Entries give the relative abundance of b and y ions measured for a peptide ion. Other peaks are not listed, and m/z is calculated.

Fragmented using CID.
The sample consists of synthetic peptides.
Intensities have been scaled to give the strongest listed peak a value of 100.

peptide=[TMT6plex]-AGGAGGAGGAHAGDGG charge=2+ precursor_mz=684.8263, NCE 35
m=248.088;h=1 "y3"
m=301.207;h=2 "b1"
m=358.229;h=2 "b2"
m=376.146;h=3 "y5"
m=415.250;h=2 "b3"
m=486.287;h=3 "b4"
m=497.257;h=61 "b11^2"
m=513.205;h=9 "y6"
m=532.775;h=43 "b12^2"
m=543.309;h=3 "b5"
m=561.286;h=17 "b13^2"
m=584.242;h=2 "y7"
m=600.330;h=3 "b6"
m=618.800;h=100 "b14^2"
m=641.264;h=2 "y8"
m=647.310;h=21 "b15^2"
m=698.285;h=3 "y9"
m=728.389;h=3 "b8"
m=769.322;h=2 "y10"
m=785.410;h=7 "b9"
m=826.344;h=1 "y11"
m=856.447;h=34 "b10"
m=883.365;h=2 "y12"
m=993.506;h=9 "b11"
m=1068.445;h=2 "y15"

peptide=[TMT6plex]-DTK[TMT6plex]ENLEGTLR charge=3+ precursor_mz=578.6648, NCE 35
m=175.119;h=15 "y1"
m=288.203;h=4 "y2"
m=344.703;h=2 "y6^2"
m=345.197;h=29 "b1"
m=389.251;h=2 "y3"
m=401.725;h=42 "y7^2"
m=402.255;h=36 "b3^2"
m=446.272;h=64 "y4"
m=466.776;h=42 "b4^2"
m=523.798;h=68 "b5^2"
m=580.340;h=4 "b6^2"
m=644.861;h=100 "b7^2"
m=673.372;h=51 "b8^2"
m=688.399;h=10 "y6"
m=695.399;h=65 "y10^2"
m=723.896;h=56 "b9^2"
m=780.438;h=81 "b10^2"
m=802.442;h=22 "y7"
m=803.503;h=8 "b3"
m=931.484;h=4 "y8"
m=932.545;h=2 "b4"

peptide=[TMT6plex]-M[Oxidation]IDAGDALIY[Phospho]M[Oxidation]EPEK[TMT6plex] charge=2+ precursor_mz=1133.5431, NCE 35
m=376.276;h=49 "y1"
m=377.206;h=8 "b1"
m=490.290;h=11 "b2"
m=505.318;h=2 "y2"
m=602.371;h=84 "y3"
m=605.317;h=60 "b3"
m=617.785;h=2 "y7^2"
m=674.327;h=2 "y8^2"
m=676.354;h=11 "b4"
m=731.414;h=15 "y4"
m=733.375;h=9 "b5"
m=795.870;h=6 "y11^2"
m=831.388;h=5 "y12^2"
m=848.402;h=100 "b6"
m=878.449;h=15 "y5"
m=919.439;h=25 "b7"
m=945.444;h=15 "y14^2"
m=1032.523;h=40 "b8"
m=1121.479;h=33 "y6"
m=1145.607;h=32 "b9"
m=1234.563;h=28 "y7"
m=1347.647;h=25 "y8"
m=1388.637;h=11 "b10"
m=1418.684;h=100 "y9"
m=1533.711;h=7 "y10"
m=1535.672;h=5 "b11"
m=1590.732;h=12 "y11"
m=1661.770;h=67 "y12"
m=1664.715;h=32 "b12"
m=1761.768;h=1 "b13"
m=1776.797;h=10 "y13"
m=1889.880;h=10 "y14"
m=1890.810;h=16 "b14"